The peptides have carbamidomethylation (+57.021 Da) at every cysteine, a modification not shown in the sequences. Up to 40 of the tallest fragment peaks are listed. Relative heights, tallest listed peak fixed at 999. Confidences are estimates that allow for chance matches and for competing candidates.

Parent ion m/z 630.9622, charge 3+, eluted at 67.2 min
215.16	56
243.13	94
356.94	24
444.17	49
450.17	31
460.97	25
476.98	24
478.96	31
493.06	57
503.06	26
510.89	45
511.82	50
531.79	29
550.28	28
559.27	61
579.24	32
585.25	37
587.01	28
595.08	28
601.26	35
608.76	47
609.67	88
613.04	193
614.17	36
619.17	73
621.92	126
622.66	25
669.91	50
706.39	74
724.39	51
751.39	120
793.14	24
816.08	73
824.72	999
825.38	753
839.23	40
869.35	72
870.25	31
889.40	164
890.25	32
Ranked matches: {"LEFYHQGM[Oxidation]YFDTPVK": "99%"}
Molecular formula: C89H123N19O25S; Calculated monoisotopic mass: 1889.8658 Da; Matched intensity: 49%; Cleavages seen: 9 of 14; From protein: Glucans biosynthesis protein G (mdoG, P67556); Organism: Escherichia coli; Observed mass: 1889.865 Da; Order taken from the database: Q6-M8, T12-K15
Ions assigned: 215.16 a2 | 243.13 b2 | 444.17 y4 | 511.82 b8^2 | 559.27 y5 | 601.26 y10^2 | 669.91 y11^2 | 706.39 y6 | 724.39 b11^2 | 751.39 y12^2 | 824.72 y13^2 | 869.35 y7 | 870.25 y7 M+1 | 889.40 y14^2

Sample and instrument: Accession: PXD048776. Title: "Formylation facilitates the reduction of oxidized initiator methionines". Organism of origin: Escherichia coli. Experimental condition: method: C18 nanoLC, Orbitrap Fusion Lumos, positive mode, DDA CID. Protein cleavage by trypsin. The data were collected using CID fragmentation. Fragment masses are of low resolution, good to about 0.5 m/z.